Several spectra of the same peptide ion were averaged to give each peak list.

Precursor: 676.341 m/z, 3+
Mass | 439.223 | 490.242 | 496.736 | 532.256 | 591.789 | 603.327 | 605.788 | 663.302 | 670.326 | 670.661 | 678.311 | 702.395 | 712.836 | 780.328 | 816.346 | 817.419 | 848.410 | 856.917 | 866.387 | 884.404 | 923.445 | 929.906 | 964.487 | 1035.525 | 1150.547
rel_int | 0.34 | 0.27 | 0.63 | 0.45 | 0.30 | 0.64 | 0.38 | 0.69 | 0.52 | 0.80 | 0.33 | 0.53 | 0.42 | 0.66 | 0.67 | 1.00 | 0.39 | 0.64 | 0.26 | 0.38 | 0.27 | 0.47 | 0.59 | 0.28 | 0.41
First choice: DAKPNHTLDAFDVIDDIK, 0.99
Chemical formula: C89H139N23O31; Monoisotopic mass: 2026.0007 Da; Bonds covered: 9 of 17
Assignments: 439.223 b8++; 490.242 y4+; 496.736 b9++; 532.256 b10++; 603.327 y5+; 605.788 b11++; 670.326 parent-H2O+++; 670.661 parent-NH3+++; 678.311 internal PNHTLD; 702.395 y6+; 712.836 b13++; 817.419 y7+; 848.410 y15-NH3++; 856.917 y15++; 884.404 b16++; 964.487 y8+; 1035.525 y9+; 1150.547 y10+

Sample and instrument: The sample under study is from Zea mays. Tandem mass spectra were obtained by CID.